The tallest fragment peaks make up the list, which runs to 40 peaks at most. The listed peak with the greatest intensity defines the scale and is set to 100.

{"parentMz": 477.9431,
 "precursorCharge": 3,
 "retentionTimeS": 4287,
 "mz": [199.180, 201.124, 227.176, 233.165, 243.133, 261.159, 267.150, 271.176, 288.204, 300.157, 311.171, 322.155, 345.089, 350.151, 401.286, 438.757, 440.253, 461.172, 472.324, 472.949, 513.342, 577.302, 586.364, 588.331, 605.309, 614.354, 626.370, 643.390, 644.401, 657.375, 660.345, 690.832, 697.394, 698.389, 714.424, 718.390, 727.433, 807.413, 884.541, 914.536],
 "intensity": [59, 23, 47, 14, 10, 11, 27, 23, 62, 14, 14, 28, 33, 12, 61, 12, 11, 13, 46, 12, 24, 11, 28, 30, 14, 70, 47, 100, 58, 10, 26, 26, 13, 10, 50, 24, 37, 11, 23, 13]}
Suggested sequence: WYVVGLAGNAILR
Chance of being right: 99%
PTMs: none
Mass error: +2.8 ppm
Cleavages seen: 9 of 12
Observed mass: 1430.807 Da
Order taken from the database: W1-Y2, L12-R13
Fragment annotation: 199.180 = int IL-CO; 227.176 = int IL; 271.176 = y2-NH3; 288.204 = y2; 322.155 = a2; 350.151 = b2; 401.286 = y3; 472.324 = y4; 586.364 = y5; 605.309 = b5; 626.370 = y6-NH3; 643.390 = y6; 697.394 = y7-NH3; 714.424 = y7; 718.390 = b6; 884.541 = y9

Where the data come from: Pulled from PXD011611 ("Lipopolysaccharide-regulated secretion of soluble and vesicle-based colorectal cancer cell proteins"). Sampled organism(s): Homo sapiens. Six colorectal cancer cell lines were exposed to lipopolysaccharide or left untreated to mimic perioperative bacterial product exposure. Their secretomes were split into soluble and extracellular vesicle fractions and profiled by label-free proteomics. The sample: health: colorectal cancer. Protease for the digest: trypsin. MS/MS on Q Exactive, fragmentation by HCD.